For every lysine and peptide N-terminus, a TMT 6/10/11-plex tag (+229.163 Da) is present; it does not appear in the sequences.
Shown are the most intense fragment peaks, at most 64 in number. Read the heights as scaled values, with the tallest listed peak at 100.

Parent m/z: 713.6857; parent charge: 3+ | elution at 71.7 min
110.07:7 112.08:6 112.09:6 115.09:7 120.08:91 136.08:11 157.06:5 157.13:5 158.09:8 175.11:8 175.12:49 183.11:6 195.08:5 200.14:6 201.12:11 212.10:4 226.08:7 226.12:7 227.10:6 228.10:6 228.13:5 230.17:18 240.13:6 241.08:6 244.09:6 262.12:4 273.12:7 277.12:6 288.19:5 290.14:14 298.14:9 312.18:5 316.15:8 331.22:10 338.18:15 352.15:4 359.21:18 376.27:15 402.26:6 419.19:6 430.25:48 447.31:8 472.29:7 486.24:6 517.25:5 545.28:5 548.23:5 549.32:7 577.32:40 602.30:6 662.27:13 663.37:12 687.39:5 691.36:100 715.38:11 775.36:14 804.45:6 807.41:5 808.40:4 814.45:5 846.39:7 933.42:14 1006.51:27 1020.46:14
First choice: EAFNISDLSSALNEEDR
P(correct): 99%
Close rivals: none close
Calculated mass: 2138.0330 Da
Mass error: +1.0 ppm
Share of listed intensity explained: 74%
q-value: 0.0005
Measured neutral mass: 2138.035 Da
Residues whose order the peaks leave open: S6-D7
Fragment annotation: 112.09: Imm-R-NH3 | 120.08: Imm-F | 158.09: y1-NH3 | 175.12: y1 | 183.11: int(IS-H2O) | 200.14: int(NI-CO) | 201.12: int(IS) | 226.08: int(NE-H2O) | 228.13: int(NI) | 230.17: tag ion | 244.09: int(NE) | 262.12: int(FN) | 273.12: y2-NH3 | 290.14: y2 | 298.14: int(ISD-H2O) | 316.15: int(ISD) | 331.22: a1 | 359.21: b1 | 402.26: a2 | 419.19: y3 | 430.25: b2 | 548.23: y4 | 549.32: a3 | 577.32: b3 | 662.27: y5 | 663.37: a4 | 691.36: b4 | 775.36: y6 | 804.45: b5 | 846.39: y7 | 933.42: y8 | 1006.51: b7 | 1020.46: y9

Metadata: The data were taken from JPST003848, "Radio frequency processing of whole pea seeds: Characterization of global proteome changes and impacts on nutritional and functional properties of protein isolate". Species: Lathyrus oleraceus subsp. oleraceus. Cleaved with trypsin. Instrument: Q Exactive; fragmentation: HCD.